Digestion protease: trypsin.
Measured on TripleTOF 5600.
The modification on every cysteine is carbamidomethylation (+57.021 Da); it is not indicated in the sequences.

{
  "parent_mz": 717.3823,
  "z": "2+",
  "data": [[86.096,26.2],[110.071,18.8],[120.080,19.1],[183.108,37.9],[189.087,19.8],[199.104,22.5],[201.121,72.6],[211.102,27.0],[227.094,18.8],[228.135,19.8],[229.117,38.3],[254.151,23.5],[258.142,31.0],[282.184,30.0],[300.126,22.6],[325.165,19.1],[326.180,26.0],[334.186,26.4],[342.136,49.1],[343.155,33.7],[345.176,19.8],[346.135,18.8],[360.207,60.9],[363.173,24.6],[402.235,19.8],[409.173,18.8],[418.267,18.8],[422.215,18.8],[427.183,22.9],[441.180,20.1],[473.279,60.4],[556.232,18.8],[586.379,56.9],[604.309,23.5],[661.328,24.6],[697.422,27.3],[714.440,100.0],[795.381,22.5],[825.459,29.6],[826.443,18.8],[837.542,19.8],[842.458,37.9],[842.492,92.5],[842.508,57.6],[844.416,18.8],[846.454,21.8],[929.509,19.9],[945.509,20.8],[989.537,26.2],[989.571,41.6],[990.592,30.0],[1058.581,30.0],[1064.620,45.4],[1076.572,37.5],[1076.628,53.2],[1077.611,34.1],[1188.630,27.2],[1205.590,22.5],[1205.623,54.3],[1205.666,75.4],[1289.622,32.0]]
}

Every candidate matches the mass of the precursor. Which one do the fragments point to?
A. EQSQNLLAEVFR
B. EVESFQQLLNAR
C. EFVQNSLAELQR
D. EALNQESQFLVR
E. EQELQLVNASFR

Best fit: B
Series b and y, matched ions: 0 for A, 7 for B, 0 for C, 0 for D and 0 for E.

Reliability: 0.99
Peaks accounted for: 86.096 [L/I immonium]; 120.080 [F immonium]; 201.121 [a2+]; 229.117 [b2+]; 427.183 [b4-H2O+]; 473.279 [y4+]; 714.440 [y6+]; 825.459 [y7-NH3+]; 842.492 [y7+]; 989.537 [y8+]; 1058.581 [y9-H2O+]; 1076.572 [y9+]; 1205.623 [y10+]